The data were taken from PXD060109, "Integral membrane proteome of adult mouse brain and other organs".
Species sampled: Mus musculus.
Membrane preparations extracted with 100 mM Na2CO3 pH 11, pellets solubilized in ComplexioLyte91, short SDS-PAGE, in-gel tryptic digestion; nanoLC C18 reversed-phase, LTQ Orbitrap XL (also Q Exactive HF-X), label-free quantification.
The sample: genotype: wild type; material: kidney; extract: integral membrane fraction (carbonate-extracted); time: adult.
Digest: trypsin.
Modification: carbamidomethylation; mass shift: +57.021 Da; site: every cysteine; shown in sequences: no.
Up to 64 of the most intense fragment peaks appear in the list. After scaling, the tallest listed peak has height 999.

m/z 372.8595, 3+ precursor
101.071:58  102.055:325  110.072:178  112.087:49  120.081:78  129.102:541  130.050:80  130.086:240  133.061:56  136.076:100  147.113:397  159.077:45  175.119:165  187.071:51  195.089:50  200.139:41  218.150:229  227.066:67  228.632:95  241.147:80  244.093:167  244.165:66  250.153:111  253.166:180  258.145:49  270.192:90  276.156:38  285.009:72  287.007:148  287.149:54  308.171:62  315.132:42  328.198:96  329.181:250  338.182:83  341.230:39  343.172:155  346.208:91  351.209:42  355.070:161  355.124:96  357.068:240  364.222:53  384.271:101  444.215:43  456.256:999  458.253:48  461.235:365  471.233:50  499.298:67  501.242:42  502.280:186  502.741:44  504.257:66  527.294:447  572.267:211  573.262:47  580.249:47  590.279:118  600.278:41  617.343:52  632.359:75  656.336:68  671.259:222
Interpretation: IRADAEDQAK, 0.99
Mods: none
Chemical formula: C45H77N15O18
Monoisotopic mass: 1115.5571 Da
Precursor mass error: -0.4 ppm
Matched intensity: 63%
Bonds covered: 8 of 9
Species: Mus musculus
Precursor neutral mass: 1115.557 Da
Residues the ladder does not order: I1-R2
What each peak is:
101.07 imm Q
102.06 imm E
112.09 imm R-NH3
129.10 y1-H2O
130.09 y1-NH3
147.11 y1
159.08 internal AD-CO
187.07 internal AD
200.14 y2-H2O
218.15 y2
228.63 b4++
244.09 internal DQ
253.17 b2-NH3
270.19 b2
315.13 internal DQA
328.20 y3-H2O
329.18 y3-NH3
341.23 b3
343.17 internal RAD
346.21 y3
456.26 b4
461.24 y4
499.30 a5
527.29 b5
572.27 y5-H2O
590.28 y5
656.34 b6